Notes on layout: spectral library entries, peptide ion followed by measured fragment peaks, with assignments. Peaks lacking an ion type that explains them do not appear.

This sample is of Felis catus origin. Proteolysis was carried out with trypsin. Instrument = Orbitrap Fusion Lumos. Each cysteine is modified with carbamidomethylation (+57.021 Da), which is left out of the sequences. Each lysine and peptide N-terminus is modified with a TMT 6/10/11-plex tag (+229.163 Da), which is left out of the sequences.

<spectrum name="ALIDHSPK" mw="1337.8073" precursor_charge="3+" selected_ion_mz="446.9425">
<productMz>110.071 207.087 225.098 230.170 237.168 253.093 273.212 301.207 340.126 340.208 376.276 381.229 386.297 390.234 414.291 424.745 433.751 440.940 473.329 499.380 527.375 542.350 560.360 642.402 679.407 751.466 779.459</productMz>
<rel_int>57.42 1.08 6.40 21.89 7.06 3.22 2.99 10.48 1.14 4.30 28.86 3.37 3.21 15.72 24.90 3.50 4.28 9.43 64.65 1.95 12.27 3.01 14.51 100.00 1.33 1.60 1.63</rel_int>
<label>"imm. H" "HS-H2O internal" "HS internal" "intact tag" "y2++" "DH internal" "a1" "b1" "DHS internal" "y4-H2O++" "y1" "b5-H2O++" "a2" "b5++" "b2" "b6-H2O++" "b6++" "precursor-H2O+++" "y2" "a3" "b3" "y3-H2O" "y3" "b4" "y4-H2O" "a5" "b5"</label>
</spectrum>
Chance of being right: 99%

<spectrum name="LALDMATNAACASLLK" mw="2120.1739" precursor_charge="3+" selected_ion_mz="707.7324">
<productMz>230.170 376.275 489.359 527.374 602.443 642.402 689.475 760.515 844.478 920.539 945.525 991.576 1059.570 1130.601 1201.643</productMz>
<rel_int>49.19 100.00 53.73 9.21 17.17 35.96 28.73 20.54 31.57 23.57 14.01 12.72 14.23 8.26 18.22</rel_int>
<label>"intact tag" "y1" "y2" "b3" "y3" "b4" "y4" "y5" "b6" "y6" "b7" "y7" "b8" "b9" "b10"</label>
</spectrum>
Chance of being right: 99%

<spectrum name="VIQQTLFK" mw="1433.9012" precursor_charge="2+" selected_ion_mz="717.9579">
<productMz>230.170 242.149 301.243 329.238 358.172 376.275 414.327 442.322 523.344 542.387 570.381 636.428 670.444 698.439 708.952 709.444 737.476 771.491 781.470 799.486 847.525 848.505 865.532 884.577 894.560 912.570 975.580 976.564 993.591 1059.637 1106.675</productMz>
<rel_int>100.00 5.59 41.58 93.40 3.03 46.62 9.75 47.28 40.95 8.67 41.72 28.31 10.50 29.02 8.06 25.44 43.91 4.94 4.07 30.74 4.08 11.58 30.29 5.62 6.85 27.52 7.30 18.72 43.59 18.35 65.86</rel_int>
<label>"intact tag" "IQ internal" "a1" "b1" "QQT internal" "y1" "a2" "b2" "y2" "a3" "b3" "y3" "a4" "b4" "precursor-H2O++" "precursor-NH3++" "y4" "a5" "b5-H2O" "b5" "y5-H2O" "y5-NH3" "y5" "a6" "b6-H2O" "b6" "y6-H2O" "y6-NH3" "y6" "b7" "y7"</label>
</spectrum>
Chance of being right: 99%